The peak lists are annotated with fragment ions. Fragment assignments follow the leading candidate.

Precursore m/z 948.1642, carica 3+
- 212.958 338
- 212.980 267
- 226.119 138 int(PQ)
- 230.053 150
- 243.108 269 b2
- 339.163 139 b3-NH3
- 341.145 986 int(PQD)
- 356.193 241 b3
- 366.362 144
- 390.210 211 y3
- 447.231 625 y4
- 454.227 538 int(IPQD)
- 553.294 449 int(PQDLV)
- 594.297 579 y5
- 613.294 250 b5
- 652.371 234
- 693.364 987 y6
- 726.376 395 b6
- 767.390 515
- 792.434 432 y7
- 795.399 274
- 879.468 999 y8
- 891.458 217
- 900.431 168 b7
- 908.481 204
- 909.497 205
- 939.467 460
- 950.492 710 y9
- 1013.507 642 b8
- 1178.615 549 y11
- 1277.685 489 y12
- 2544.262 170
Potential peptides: {"NQLQELC[Propionamide]IPQDLVVDLASVVFGSQR": "very strong, 99%"}
Mods: propionamide on C7
Formula: C124H204N34O40S
Bond coverage: 15 of 24
Protein's organism: Bos taurus
Neutral mass: 2841.471 Da
Order not shown by the fragments: N1-Q2, Q4-E5, P9-V13, D15-L16, S23-R25

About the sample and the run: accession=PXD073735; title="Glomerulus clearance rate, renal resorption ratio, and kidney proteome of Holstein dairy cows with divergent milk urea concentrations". This sample is of Bos taurus origin. The proteins underwent trypsin digestion. The instrument was Q Exactive HF.